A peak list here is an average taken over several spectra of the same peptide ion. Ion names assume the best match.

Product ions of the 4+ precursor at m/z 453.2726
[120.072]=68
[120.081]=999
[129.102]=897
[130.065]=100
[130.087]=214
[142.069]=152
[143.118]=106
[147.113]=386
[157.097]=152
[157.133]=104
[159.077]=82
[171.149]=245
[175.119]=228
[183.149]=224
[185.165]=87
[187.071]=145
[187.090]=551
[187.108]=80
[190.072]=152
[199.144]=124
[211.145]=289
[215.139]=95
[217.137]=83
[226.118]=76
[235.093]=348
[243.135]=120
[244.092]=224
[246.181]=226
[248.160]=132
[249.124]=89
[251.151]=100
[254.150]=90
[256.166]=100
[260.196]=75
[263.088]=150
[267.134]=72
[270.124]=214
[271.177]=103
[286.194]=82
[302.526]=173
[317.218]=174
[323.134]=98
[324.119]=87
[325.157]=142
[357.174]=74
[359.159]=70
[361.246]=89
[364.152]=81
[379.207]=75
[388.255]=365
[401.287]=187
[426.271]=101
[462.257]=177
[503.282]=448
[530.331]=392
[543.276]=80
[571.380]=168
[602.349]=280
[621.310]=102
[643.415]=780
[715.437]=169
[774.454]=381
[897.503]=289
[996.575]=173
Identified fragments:
- 147.11: y1
- 260.20: y2
- 317.22: y3
- 388.26: y4
- 503.28: y5
- 602.35: y6
- 715.44: y7
- 157.10: b2
- 256.17: b3
- 426.27: b5
- 897.50: b9
- 996.58: b10
- 130.09: y1-NH3
- 129.10: a2
- 244.09: internal DAG
- 357.17: internal DAGL
- 359.16: internal DKD
First choice: GVVVAIDKDVVLVDAGLK
Estimated probability: 0.99
Modifications: none
Share of listed intensity explained: 32%
Bond coverage: 12 of 17
From protein: Small ribosomal subunit protein bS1 (rpsA, P0AG67)
Location: 26-43
Organism: Escherichia coli

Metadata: Source species: Escherichia coli. The experiment used HCD for fragmentation.